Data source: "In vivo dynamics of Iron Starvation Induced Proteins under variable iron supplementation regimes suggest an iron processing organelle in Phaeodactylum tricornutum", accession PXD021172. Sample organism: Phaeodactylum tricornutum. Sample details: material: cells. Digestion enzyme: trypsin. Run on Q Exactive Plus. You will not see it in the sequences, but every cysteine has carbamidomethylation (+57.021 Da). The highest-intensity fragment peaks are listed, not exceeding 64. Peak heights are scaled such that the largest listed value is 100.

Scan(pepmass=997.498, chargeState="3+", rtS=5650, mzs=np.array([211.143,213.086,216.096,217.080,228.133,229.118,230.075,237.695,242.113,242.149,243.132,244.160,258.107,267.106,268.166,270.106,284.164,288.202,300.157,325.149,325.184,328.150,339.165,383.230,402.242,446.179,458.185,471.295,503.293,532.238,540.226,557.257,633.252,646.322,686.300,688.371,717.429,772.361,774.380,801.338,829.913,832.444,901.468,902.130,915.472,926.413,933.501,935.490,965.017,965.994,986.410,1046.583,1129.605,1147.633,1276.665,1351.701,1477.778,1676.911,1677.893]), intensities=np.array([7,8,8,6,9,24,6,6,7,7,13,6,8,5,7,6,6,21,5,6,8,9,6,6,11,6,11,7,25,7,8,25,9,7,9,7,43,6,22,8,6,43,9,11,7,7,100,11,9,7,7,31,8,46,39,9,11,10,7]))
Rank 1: VEDNVEDANTNISLSLETLTDTLTNLR
Posterior probability: 99%
Mods: none
Intensity explained: 65%
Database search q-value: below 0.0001
Observed mass: 2989.472 Da
Interpreted peaks:
216.096,internal-NT
217.080,internal-TD
228.133,internal-NI
229.118,b2
230.075,internal-DN
243.132,internal-LE
288.202,y2
402.242,y3
458.185,b4
503.293,y4
540.226,b5-17
557.257,b5
686.300,b6
717.429,y6
801.338,b7
832.444,y7
933.501,y8
986.410,b9
1046.583,y9
1129.605,y10-18
1147.633,y10
1276.665,y11
1676.911,y15